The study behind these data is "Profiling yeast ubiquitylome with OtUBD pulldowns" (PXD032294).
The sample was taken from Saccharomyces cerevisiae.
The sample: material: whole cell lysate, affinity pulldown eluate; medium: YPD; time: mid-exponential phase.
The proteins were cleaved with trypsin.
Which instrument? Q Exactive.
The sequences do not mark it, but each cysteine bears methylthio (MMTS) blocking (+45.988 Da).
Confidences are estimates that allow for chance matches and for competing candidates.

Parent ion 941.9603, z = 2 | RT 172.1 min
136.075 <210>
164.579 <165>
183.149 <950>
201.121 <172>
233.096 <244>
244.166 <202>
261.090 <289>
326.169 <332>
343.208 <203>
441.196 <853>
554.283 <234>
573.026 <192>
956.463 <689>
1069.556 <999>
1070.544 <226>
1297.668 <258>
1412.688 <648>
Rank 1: MEPIDDILFEVTDAFK
Assignment confidence: about even, 45%
Could also be: MEPIDDLLFEVTDAFK, about even, 45%
I/L variants: identical fragment masses.
Labelled peaks (top candidate): int VT 201.121, a2 233.096, b2 261.090, int PID 326.169, int PIDD 441.196, int PIDDI 554.283, y8 956.463, y9 1069.556, y11 1297.668, y12 1412.688